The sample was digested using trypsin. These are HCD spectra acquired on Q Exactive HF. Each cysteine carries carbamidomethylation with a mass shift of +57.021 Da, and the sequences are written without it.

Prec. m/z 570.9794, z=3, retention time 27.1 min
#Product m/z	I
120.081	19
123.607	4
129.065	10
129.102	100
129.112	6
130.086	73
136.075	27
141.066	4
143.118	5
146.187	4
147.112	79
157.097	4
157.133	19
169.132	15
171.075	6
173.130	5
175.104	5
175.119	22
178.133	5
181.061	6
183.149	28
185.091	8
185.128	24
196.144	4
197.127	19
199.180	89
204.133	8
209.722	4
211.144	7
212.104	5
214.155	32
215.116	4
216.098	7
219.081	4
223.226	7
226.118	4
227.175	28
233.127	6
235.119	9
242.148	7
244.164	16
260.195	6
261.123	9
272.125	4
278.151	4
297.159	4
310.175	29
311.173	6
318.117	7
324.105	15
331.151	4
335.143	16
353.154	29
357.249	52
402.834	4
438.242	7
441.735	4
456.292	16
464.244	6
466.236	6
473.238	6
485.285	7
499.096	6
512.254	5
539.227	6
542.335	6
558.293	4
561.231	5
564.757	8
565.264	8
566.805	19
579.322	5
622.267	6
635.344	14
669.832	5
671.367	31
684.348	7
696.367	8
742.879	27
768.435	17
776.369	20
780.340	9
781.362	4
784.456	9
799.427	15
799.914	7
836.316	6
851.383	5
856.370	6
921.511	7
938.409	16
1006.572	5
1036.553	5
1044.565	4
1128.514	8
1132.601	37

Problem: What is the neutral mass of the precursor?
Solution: The calculation (m/z − 1.00728) × 3 returns 1709.916 Da.

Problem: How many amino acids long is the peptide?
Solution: Residue count: 15.

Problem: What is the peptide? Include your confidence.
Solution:
1. ILSQHPNHLQ(deam)GQPIK: 0.95
2. ILSQHPNHLQGQ(deam)PIK: 0.05

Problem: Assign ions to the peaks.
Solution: 129.102 [y1-18]; 130.086 [y1-17]; 147.112 [y1]; 199.180 [a2]; 227.175 [b2]; 260.195 [y2]; 335.143 [internal SQH-18]; 353.154 [internal SQH]; 357.249 [y3]; 464.244 [b8^2]; 466.236 [internal LSQH]; 542.335 [y5]; 558.293 [y10-17^2]; 566.805 [y10^2]; 579.322 [b5]; 635.344 [y11^2]; 671.367 [y6]; 742.879 [y13^2]; 784.456 [y7]; 799.427 [y14^2]; 921.511 [y8]; 1132.601 [y10]